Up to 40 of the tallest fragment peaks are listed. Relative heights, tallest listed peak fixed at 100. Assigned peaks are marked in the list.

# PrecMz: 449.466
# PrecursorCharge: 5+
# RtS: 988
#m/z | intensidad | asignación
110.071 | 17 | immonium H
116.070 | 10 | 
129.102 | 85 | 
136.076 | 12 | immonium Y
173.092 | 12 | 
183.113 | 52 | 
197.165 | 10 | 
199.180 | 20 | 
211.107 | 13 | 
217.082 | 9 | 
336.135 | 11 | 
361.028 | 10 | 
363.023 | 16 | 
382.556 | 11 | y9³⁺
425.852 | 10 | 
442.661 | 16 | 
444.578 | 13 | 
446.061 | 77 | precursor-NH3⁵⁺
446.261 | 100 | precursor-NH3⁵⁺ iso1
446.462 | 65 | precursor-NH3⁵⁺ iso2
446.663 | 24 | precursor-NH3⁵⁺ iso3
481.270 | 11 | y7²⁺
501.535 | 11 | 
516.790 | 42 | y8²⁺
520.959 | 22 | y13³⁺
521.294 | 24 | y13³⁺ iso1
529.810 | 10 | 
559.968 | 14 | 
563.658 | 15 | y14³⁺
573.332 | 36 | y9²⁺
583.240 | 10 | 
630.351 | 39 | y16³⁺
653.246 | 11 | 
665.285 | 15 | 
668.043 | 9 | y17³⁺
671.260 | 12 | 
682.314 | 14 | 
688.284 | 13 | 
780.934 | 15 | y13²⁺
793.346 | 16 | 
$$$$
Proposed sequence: KLIAEKSEAKIAHKRTRYT
Probability: 90%
Mods: none
Formula: C99H171N31O28
Calculated monoisotopic mass: 2242.2910 Da
Matched intensity: 56%
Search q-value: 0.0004
Taxon: Homo sapiens
Observed mass: 2242.294 Da
Order not shown by the fragments: K1-L2, A4-E5, S7-K10, H13-T19

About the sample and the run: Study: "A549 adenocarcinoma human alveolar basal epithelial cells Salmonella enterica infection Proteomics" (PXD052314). The study's record names Escherichia coli and Homo sapiens. The sample: strain: A549; material: cells. The peptides were analyzed without enzymatic digestion. Peptides were fragmented with HCD and the spectra were recorded on Orbitrap Exploris 480.